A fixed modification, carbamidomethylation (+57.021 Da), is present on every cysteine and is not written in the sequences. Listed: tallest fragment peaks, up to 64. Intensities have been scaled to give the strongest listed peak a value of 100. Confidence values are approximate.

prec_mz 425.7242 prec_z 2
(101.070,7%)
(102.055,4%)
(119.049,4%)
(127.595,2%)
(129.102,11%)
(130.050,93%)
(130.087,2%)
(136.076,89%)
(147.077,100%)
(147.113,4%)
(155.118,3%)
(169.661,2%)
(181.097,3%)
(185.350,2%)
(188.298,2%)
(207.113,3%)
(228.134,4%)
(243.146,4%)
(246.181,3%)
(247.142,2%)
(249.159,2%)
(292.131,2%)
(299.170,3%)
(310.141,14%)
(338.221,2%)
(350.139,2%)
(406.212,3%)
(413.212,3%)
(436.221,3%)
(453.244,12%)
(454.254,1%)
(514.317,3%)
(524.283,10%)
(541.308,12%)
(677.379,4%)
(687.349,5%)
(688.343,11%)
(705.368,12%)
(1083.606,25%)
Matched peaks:
mz,ion
101.070,Imm-Q
130.050,y1-NH3
136.076,Imm-Y
147.077,y1
228.134,internal NL
243.146,b2
292.131,y2-H2O
299.170,internal LNA
310.141,y2
338.221,b3-H2O
413.212,internal NLNA
453.244,b4-NH3
524.283,b5-NH3
541.308,b5
687.349,b6-NH3
Sequence: KNLNAYQ (0.85)
PTMs: none | Elemental formula: C37H59N11O12 | Monoisotopic mass: 849.4345 Da | Precursor mass error: -0.7 ppm | Share of listed intensity explained: 76% | From protein: Sex-regulated protein janus-B (ocn, Q9Y170) | Protein positions: 142-148 | Neutral mass: 849.434 Da

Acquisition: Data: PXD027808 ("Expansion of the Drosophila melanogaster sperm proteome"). The sample was prepared from Drosophila melanogaster. The sample: strain: w1118; material: sperm from seminal vesicles; time: 7 days old; medium: cornmeal medium. Protease for the digest: trypsin. The instrument in this experiment was Q Exactive.